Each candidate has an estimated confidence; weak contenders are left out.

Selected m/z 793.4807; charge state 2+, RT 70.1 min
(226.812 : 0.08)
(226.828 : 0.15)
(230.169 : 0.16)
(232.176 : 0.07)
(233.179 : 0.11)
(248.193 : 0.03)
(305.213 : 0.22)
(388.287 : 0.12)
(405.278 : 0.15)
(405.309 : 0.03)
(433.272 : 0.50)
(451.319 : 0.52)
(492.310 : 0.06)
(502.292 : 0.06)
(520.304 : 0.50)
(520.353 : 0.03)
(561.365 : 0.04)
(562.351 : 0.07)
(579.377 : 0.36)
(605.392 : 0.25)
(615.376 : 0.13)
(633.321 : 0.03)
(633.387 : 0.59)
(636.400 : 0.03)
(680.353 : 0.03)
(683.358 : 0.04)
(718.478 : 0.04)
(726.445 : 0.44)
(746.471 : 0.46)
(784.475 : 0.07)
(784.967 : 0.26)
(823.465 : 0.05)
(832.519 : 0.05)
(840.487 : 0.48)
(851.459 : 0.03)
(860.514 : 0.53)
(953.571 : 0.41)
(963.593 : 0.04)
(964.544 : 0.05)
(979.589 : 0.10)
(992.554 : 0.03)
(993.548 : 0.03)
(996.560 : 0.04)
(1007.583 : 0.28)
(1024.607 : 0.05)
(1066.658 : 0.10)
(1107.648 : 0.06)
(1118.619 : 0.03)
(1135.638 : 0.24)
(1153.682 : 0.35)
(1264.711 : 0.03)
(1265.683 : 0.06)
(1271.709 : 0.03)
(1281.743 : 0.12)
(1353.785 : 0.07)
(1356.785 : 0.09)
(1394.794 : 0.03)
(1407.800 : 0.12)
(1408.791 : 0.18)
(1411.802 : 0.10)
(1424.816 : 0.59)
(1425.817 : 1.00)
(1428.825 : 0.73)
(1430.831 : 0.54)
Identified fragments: 451.32: y1 +K(+304.21); 579.38: y2 +Q; 726.45: y3 +F; 840.49: y4 +N; 953.57: y5 +L; 1066.66: y6 +I; 1153.68: y7 +S; 433.27: b1 +(+304.21)-Q; 520.30: b2 +S; 633.39: b3 +I; 746.47: b4 +L; 860.51: b5 +N; 1007.58: b6 +F; 1135.64: b7 +Q; 561.37: y2-H2O; 562.35: y2-NH3; 823.47: y4-NH3; 502.29: b2-H2O; 615.38: b3-H2O; 1118.62: b7-NH3; 405.28: a1; 492.31: a2; 605.39: a3; 718.48: a4; 832.52: a5; 979.59: a6; 1107.65: a7; 784.48: p-H2O^2; 784.97: p-NH3^2; 305.21: intact tag
Best candidate: (+304.21)-QSILNFQK(+304.21) (firm)
Modified residues: a TMTpro tag on the N-terminus and a TMTpro tag on K8
Mass error: -1.0 ppm
Protein: Uncharacterized protein (Bd0635, Q6MQ49)
Position in protein: 156-163
Taxon: Bdellovibrio bacteriovorus
Order not fixed by the main ion series: none

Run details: Sample from Bdellovibrio bacteriovorus HD100. Sample conditions: strain: HD100 and K-12 MG1655; material: cell pellet; genotype: wild type; medium: Ca/HEPES buffer. Proteins were cut into peptides with trypsin. Instrument used: Orbitrap Fusion Lumos.